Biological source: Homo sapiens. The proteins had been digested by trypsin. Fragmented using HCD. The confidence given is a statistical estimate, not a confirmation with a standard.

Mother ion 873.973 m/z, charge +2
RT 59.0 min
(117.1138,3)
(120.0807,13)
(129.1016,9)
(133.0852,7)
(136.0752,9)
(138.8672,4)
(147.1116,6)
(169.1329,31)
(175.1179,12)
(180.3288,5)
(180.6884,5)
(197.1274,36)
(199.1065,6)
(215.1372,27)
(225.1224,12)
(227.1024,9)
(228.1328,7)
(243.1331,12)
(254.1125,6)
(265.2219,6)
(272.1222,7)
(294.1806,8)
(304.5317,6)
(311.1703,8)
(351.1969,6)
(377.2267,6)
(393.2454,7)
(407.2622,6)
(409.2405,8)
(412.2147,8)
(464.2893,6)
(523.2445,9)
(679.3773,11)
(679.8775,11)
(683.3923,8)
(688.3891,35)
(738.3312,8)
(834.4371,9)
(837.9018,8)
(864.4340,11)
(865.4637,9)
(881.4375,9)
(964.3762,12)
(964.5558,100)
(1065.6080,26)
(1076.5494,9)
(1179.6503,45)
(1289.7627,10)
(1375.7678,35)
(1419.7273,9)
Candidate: ELEPVNTPIAFFTIR (99%)
Formula: C82H127N19O23
Cleavages seen: 7 of 14
Precursor neutral mass: 1745.931 Da
Stretches of unproven order: E1-L2, P4-V5, P8-A10, F11-I14
What each peak is: y1 at 175.1179, y5 at 683.3923, y8 at 964.5558, y9 at 1065.6080, y10 at 1179.6503, y12 at 1375.7678, y12(2+) at 688.3891, b2 at 243.1331, y12-18(2+) at 679.3773, y12-17(2+) at 679.8775, b2-18 at 225.1224, a2 at 215.1372, prec-17(2+) at 865.4637, internal-PV-28 at 169.1329, internal-PV at 197.1274, internal-TP at 199.1065, internal-EP at 227.1024, internal-PVN at 311.1703, internal-PVNT at 412.2147, Imm-F at 120.0807